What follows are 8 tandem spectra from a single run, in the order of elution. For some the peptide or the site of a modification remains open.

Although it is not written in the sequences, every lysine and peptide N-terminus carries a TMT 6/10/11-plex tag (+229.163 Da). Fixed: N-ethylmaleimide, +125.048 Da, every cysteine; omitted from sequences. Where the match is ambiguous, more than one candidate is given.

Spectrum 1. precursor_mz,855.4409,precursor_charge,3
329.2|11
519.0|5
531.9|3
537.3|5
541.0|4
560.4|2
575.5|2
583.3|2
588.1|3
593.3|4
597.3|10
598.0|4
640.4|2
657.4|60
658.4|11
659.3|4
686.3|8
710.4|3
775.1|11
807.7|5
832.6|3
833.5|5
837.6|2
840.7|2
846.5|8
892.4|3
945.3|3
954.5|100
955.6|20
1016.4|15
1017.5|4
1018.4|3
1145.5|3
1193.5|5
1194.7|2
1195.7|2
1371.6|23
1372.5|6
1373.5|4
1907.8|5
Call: RVGDPPQTLPEEPMEVQGAER [fairly high]
Peak labels: b(4)++ = 329.2, b(8)++ = 541.0, y(5) = 560.4, b(9)++ = 597.3, b(4)-NH3 = 640.4, b(4) = 657.4, b(4) M+1 = 658.4, y(12)++ = 686.3, b(11)++ = 710.4, b(12)++ = 775.1, b(6)-H2O = 833.5, y(17)++ = 954.5, y(9) = 1016.4, y(9) M+1 = 1017.5, y(10) = 1145.5, b(9) = 1193.5, b(9) M+1 = 1194.7, b(20)++ = 1195.7, y(12) = 1371.6, y(12) M+1 = 1372.5, y(17) = 1907.8

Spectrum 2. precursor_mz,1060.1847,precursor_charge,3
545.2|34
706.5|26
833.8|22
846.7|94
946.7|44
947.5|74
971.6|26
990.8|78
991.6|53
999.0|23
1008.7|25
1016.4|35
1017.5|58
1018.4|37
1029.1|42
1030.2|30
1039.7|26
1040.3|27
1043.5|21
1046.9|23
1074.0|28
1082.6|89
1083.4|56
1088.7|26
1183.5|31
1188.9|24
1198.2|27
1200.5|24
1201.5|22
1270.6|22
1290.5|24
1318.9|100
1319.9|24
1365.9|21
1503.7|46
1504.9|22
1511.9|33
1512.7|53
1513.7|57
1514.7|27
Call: AEDIENDALSPEEQEECKNYLR [fairly high]
Peak labels: b(3) = 545.2, y(12)++ = 946.7, b(7) = 1016.4, y(14)++ = 1046.9, b(9)-NH3 = 1183.5, b(9) = 1200.5, b(9) M+1 = 1201.5, b(10)-NH3 = 1270.6, b(12) = 1513.7, b(12) M+1 = 1514.7

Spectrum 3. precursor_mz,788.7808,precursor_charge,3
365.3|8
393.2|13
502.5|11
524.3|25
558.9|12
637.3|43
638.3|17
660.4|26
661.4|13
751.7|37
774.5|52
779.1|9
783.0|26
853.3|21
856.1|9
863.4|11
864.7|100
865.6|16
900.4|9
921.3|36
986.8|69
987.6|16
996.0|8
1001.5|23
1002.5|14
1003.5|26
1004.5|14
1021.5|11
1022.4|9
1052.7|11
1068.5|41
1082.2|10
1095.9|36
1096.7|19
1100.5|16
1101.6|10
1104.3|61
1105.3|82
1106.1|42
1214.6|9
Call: YMLPEASILVTTRPSTISR [high]
Peak labels: a(1) = 365.3, b(1) = 393.2, b(2) = 524.3, b(3) = 637.3, b(3) M+1 = 638.3, y(6) = 660.4, y(6) M+1 = 661.4, y(14)++ = 751.7, p-H2O+++ = 783.0, b(13)++ = 853.3, b(5) = 863.4, y(16)++ = 864.7, y(8)-NH3 = 900.4, y(17)++ = 921.3, y(18)++ = 986.8, b(16)++ = 996.0, y(9)-NH3 = 1001.5, y(9)-NH3 M+1 = 1002.5, b(7)-H2O = 1003.5, b(7)-H2O M+1 = 1004.5, b(7) = 1021.5, b(7) M+1 = 1022.4, b(18)++ = 1095.9

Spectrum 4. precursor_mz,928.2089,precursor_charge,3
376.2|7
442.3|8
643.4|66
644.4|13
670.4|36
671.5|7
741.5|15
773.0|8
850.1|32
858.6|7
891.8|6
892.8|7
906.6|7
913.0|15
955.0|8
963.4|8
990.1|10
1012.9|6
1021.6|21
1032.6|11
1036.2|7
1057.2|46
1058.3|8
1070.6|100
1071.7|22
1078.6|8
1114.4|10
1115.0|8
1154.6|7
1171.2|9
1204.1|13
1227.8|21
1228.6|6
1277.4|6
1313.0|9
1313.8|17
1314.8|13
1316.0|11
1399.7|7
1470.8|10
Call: VLLDAPCSGTGVISKDPAVK [high]
Peak labels: y(1) = 376.2, b(2) = 442.3, y(4) = 643.4, y(4) M+1 = 644.4, b(4) = 670.4, b(4) M+1 = 671.5, b(5) = 741.5, y(13)-H2O++ = 850.1, y(15)++ = 1021.6, y(16)++ = 1057.2, b(16)++ = 1070.6, y(17)++ = 1114.4, b(18)++ = 1154.6, y(18)++ = 1171.2, b(19)++ = 1204.1, y(19)++ = 1227.8

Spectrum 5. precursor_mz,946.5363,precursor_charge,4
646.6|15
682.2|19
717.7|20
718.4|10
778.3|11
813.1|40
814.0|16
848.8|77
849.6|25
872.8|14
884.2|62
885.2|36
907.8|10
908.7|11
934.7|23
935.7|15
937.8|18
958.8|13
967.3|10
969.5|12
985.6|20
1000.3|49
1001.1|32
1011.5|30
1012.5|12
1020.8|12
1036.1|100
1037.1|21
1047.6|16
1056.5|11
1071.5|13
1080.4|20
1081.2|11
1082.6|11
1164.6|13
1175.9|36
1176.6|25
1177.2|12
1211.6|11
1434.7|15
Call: AFLADPSAFAAAAPAAAATTAAPAAAAAPAKAEAK [fairly high]
Peak labels: y(13)++ = 813.1, y(14)++ = 848.8, b(17)++ = 872.8, y(15)++ = 884.2, b(18)++ = 907.8, y(16)++ = 934.7, b(19)++ = 958.8, b(20)-H2O++ = 1000.3, y(18)++ = 1020.8, y(19)++ = 1056.5, b(22)++ = 1080.4, y(22)++ = 1175.9, y(23)++ = 1211.6

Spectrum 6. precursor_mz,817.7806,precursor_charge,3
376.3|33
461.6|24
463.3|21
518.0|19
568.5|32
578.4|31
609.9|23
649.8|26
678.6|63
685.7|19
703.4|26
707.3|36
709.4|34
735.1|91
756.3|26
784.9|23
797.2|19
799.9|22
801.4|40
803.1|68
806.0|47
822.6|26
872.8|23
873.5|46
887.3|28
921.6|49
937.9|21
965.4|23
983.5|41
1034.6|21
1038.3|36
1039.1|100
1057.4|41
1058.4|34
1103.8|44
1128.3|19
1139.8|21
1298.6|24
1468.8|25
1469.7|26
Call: TLLQGSGCLAGIYLEDSK [fairly high]
Peak labels: y(1) = 376.3, y(2) = 463.3, y(3) = 578.4, b(10)++ = 649.8, b(11)++ = 678.6, y(4) = 707.3, b(12)++ = 735.1, b(14)++ = 872.8, b(15)++ = 937.9, y(6) = 983.5, b(17)++ = 1038.3, b(10) = 1298.6, b(12) = 1468.8, b(12) M+1 = 1469.7

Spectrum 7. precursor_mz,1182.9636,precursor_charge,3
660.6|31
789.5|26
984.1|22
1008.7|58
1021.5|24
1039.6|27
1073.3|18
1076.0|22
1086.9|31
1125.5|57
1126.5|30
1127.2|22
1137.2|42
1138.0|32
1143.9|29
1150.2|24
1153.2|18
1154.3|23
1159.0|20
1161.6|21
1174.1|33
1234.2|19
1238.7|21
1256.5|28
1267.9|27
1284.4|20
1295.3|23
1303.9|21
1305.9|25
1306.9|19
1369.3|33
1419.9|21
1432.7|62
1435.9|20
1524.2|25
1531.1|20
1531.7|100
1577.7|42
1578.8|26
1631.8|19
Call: YASICQQNGIVPIVEPEILPDGDHDLK [low]
Peak labels: y(12)++ = 789.5, y(16)++ = 1008.7, y(8) = 1125.5, y(8) M+1 = 1126.5, y(9) = 1238.7, b(10) = 1432.7, b(11) = 1531.7, y(12) or y(26)++ = 1577.7

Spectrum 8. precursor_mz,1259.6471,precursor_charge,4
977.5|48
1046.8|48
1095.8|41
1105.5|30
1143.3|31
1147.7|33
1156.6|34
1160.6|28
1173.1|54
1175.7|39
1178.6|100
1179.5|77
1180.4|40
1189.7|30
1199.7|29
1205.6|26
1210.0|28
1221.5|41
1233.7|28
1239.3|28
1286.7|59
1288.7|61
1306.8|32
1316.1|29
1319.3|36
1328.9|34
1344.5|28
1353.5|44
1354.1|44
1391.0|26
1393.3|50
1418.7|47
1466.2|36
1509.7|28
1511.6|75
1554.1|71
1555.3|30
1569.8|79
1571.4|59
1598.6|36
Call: HSNALVDVLPPEADSSIMMLTSDQKPDVM[Oxidation]YADIGGMDIQK [low]; alternatively HSNALVDVLPPEADSSIMM[Oxidation]LTSDQKPDVMYADIGGMDIQK [very low]; alternatively HSNALVDVLPPEADSSIM[Oxidation]MLTSDQKPDVMYADIGGMDIQK [very low]
Localization is not certain.
Peak labels (top candidate): y(7) = 977.5, b(9)-H2O = 1160.6, b(20)++ = 1175.7, b(9) = 1178.6, b(9) M+1 = 1179.5, b(29)+++ = 1199.7, y(9) = 1205.6, y(31)+++ = 1286.7, b(32)+++ = 1316.1, y(22)++ = 1466.2, b(38)+++ = 1511.6, b(25)++ = 1569.8

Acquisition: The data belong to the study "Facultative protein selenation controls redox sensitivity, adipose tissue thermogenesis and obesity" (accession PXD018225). Source organism: Mus musculus. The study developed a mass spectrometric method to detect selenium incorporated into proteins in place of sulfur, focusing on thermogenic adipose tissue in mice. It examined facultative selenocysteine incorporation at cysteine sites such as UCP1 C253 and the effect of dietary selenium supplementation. Enzymatic digestion was performed using trypsin. Spectra were acquired by CID fragmentation; the instrument was LTQ Orbitrap Velos. Fragments were measured at unit resolution, so match them within 0.5 m/z.